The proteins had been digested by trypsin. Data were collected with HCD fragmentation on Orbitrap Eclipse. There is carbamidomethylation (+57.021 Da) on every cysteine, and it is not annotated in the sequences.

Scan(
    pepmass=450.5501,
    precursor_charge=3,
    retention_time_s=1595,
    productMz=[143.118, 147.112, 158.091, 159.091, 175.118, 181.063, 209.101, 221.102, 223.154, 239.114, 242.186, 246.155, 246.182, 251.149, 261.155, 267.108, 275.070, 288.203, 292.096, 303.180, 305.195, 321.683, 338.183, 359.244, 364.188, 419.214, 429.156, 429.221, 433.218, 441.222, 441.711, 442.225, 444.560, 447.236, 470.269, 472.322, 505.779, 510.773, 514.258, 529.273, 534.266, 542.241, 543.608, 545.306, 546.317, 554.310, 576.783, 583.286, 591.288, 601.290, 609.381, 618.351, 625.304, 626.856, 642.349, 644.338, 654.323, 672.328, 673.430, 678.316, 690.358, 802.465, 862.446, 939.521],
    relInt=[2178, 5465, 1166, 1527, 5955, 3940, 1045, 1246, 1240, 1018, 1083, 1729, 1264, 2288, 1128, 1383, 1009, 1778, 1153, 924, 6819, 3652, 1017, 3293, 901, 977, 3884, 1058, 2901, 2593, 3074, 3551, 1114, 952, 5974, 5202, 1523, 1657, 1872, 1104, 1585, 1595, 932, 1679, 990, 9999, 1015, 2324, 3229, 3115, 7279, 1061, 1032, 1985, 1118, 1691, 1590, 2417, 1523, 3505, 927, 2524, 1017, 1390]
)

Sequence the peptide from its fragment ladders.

With m/z 450.5501 and charge 3+, the precursor has a neutral mass of 1348.628 Da.

y ladder (C-terminus first), start = water + proton (19.018):
y1 147.112: +128.094 = K
y2 261.155: +114.043 = N
y3 447.236: +186.081 = W
y4 534.266: +87.030 = S
y5 591.288: +57.022 = G
y6 678.316: +87.028 = S
Final y -> MH+: 671.32 = an unassigned stretch

b-ion ladder, read starting at the N-terminus, from a single proton (1.007):
b? 514.258: +513.251 = an unassigned stretch
b? 601.290: +87.032 = S
b? 672.328: +71.038 = A

Sequence with mass gaps: [513.251 Da]SASGSWNK.

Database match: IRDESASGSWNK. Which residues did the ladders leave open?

513.251 Da is IRDE, whose residues add up to 513.255.
Whole peptide: calculated 1348.637 Da, measured 1348.628.

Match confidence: 99%
Assignments:
y1: 147.11
y6: 678.32
y5: 591.29
b5: 601.29
b6: 672.33
b5-H2O: 583.29
b4: 514.26
a6: 644.34
b6-H2O: 654.32
y4: 534.27
imm W: 159.09
y2: 261.16
y3-H2O: 429.22
y3: 447.24